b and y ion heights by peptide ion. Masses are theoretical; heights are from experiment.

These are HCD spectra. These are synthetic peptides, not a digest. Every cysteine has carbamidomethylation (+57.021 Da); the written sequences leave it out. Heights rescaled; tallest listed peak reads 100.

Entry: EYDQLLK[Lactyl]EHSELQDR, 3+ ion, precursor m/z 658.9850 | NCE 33
175.12/32 y1 | 290.15/7 y2 | 293.11/6 b2 | 418.20/14 y3 | 442.71/30 y7²⁺ | 507.24/12 y8²⁺ | 531.29/20 y4 | 607.29/88 y9²⁺ |
660.33/19 y5 | 663.84/100 y10²⁺ | 720.38/48 y11²⁺ | 747.36/63 y6 | 784.41/5 y12²⁺ | 841.92/24 y13²⁺ | 884.42/59 y7 | 923.45/2 y14²⁺ |
1013.46/64 y8 | 1213.58/30 y9 | 1326.66/15 y10 | 1439.75/3 y11

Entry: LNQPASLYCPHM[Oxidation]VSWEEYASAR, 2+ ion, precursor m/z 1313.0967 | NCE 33
175.12/76 y1 | 228.13/69 b2 | 246.16/59 y2 | 696.33/100 y6

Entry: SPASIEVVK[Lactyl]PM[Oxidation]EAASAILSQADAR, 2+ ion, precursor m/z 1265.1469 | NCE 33
175.12/37 y1 | 185.09/12 b2 | 246.16/49 y2 | 256.13/33 b3 | 343.16/27 b4 | 361.18/17 y3 | 432.22/10 y4 | 456.25/17 b5 |
560.28/6 y5 | 585.29/69 b6 | 647.31/23 y6 | 684.36/72 b7 | 760.39/25 y7 | 773.88/5 y15²⁺ | 783.42/33 b8 | 873.48/11 y8 |
873.94/5 y16²⁺ | 944.52/10 y9 | 983.54/10 b9 | 1031.55/18 y10 | 1102.59/15 y11 | 1173.62/24 y12 | 1302.66/7 y13 | 1546.75/100 y15 |
1746.87/30 y16 | 1845.94/15 y17

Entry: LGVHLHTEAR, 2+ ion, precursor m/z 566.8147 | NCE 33
171.11/6 b2 | 175.12/34 y1 | 246.16/34 y2 | 407.24/36 b4 | 432.23/82 y7²⁺ | 476.25/20 y4 | 481.76/10 y8²⁺ | 510.27/24 y9²⁺ |
520.32/17 b5 | 613.31/100 y5 | 657.38/7 b6 | 726.39/67 y6 | 863.45/24 y7

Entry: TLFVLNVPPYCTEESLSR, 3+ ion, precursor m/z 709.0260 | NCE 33
175.12/32 y1 | 215.14/30 b2 | 362.21/25 b3 | 375.24/4 y3 | 461.28/10 b4 | 462.27/15 y4 | 591.31/24 y5 | 621.28/23 y10²⁺ |
669.80/100 y11²⁺ | 720.35/19 y6 | 787.47/12 b7 | 821.40/31 y7 | 981.43/37 y8 | 1144.49/15 y9 | 1241.55/34 y10 | 1338.60/32 y11

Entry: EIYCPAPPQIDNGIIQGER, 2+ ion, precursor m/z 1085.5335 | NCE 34
175.12/37 y1 | 243.13/23 b2 | 361.18/10 y3 | 406.20/6 b3 | 489.24/9 y4 | 602.33/8 y5 | 670.35/10 y12²⁺ | 718.88/100 y13²⁺ |
772.43/10 y7 | 886.47/30 y8 | 1001.50/18 y9 | 1114.59/18 y10 | 1339.70/30 y12 | 1436.75/91 y13 | 1507.79/10 y14 | 1604.84/38 y15

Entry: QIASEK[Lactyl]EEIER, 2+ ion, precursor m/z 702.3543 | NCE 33
175.12/100 y1 | 242.15/17 b2 | 304.16/18 y2 | 313.19/78 b3 | 546.29/20 y4 | 675.33/20 y5 | 875.45/18 y6 | 1162.56/55 y9

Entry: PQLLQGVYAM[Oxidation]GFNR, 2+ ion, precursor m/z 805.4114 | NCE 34
175.12/29 y1 | 226.12/100 b2 | 289.16/1 y2 | 339.20/37 b3 | 452.29/2 b4 | 637.37/1 b6 | 736.44/7 b7

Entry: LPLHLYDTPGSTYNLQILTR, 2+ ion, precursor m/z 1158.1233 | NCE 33
175.12/21 y1 | 211.14/13 b2 | 324.23/6 b3 | 389.25/5 y3 | 461.29/55 b4 | 574.37/24 b5 | 630.39/6 y5 | 737.43/7 b6 |
852.46/18 b7 | 953.51/9 b8 | 996.51/9 y17²⁺ | 1121.63/6 y9 | 1265.68/7 y11 | 1362.74/100 y12 | 1463.79/52 y13 | 1578.81/34 y14 |
1741.88/56 y15 | 1854.96/27 y16